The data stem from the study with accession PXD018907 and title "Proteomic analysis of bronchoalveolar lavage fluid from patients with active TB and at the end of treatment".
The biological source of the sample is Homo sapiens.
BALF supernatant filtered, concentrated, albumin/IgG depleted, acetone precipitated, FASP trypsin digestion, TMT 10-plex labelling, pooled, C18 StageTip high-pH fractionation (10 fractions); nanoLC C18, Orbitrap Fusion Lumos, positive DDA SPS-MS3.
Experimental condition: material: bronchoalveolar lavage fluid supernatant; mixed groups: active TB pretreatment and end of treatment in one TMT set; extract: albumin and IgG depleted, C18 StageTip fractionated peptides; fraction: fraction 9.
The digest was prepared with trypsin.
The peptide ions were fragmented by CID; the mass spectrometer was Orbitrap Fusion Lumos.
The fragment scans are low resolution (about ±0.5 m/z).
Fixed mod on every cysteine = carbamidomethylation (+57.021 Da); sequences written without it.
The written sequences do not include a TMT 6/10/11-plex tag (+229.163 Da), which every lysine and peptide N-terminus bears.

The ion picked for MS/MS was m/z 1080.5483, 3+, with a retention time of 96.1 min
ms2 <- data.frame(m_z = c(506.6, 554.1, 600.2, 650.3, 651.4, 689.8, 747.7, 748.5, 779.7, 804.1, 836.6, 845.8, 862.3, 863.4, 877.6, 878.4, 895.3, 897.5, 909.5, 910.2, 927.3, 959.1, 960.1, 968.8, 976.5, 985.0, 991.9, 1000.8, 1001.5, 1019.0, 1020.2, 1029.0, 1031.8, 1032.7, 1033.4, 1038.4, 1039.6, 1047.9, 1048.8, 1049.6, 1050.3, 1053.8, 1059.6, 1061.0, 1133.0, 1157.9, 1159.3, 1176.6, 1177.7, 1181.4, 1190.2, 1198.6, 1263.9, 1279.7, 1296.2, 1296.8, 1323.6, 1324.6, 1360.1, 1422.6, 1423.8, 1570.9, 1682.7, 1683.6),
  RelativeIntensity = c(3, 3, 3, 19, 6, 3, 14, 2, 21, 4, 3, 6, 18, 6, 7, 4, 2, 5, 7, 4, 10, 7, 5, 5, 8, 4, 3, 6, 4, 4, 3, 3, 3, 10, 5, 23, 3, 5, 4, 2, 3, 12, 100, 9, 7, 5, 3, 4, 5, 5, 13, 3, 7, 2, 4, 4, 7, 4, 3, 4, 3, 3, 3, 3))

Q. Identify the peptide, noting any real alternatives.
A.
#1 YFKPGM(+15.99)PFDLM(+15.99)VFVTNPDGSPAYR (prob. 0.90)
#2 YFKP(+15.99)GMPFDLM(+15.99)VFVTNPDGSPAYR (prob. 0.10)

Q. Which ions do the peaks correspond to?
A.
650.3  y6
651.4  y6 isotope
779.7  b9++
862.3  y8
863.4  y8 isotope
897.5  b3
909.5  b11++
959.1  b12++
976.5  y9
1032.7  b13++
1059.6  y10-H2O
1176.6  y11
1198.6  b6
1323.6  y12
1324.6  y12 isotope
1422.6  y13
1423.8  y13 isotope
1682.7  y15
1683.6  y15 isotope